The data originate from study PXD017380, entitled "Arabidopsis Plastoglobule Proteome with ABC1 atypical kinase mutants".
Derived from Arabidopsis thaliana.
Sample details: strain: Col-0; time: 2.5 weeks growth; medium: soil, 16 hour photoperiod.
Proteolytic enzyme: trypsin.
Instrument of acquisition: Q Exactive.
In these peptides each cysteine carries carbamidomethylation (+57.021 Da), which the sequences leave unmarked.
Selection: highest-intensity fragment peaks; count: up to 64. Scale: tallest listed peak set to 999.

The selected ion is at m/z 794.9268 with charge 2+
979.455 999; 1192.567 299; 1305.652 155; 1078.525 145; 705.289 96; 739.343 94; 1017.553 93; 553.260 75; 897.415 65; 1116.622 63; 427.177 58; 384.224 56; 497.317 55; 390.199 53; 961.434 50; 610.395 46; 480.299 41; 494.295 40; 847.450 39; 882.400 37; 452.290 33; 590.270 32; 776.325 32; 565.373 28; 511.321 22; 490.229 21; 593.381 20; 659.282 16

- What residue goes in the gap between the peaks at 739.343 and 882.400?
  gap=143.057; residue=glutamate (E) with methylation; residue mass=143.058

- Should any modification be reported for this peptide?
  Yes, this peptide carries methylation on E8.

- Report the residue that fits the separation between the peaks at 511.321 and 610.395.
  With a residue mass of 99.068, valine (V) matches the gap of 99.074.

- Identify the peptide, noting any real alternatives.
  IGIINVPE(+14.02)WYDAGK (very likely)

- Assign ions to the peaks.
  y4	390.199
y8^2+	490.229
b5-17	494.295
b5	511.321
y5	553.260
b6	610.395
int(PE(+14.02)WYD)	705.289
y6	739.343
int(PE(+14.02)WYDA)	776.325
y7	882.400
y8	979.455
y9	1078.525
y10	1192.567
y11	1305.652

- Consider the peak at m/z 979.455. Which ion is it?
  For m/z 979.455, the assignment is y8: the last 8 residues (PEWYDAGK), charge 1+.

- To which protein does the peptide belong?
  Chlorophyll a-b binding protein 4, chloroplastic (LHCA4, P27521), residues 119 to 132 (not unique: other genes encoding it, 1).

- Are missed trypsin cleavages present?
  Missed sites: 0.

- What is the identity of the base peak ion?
  You are looking at y8 at m/z 979.455, which corresponds to the last 8 residues (PEWYDAGK), charge 1+.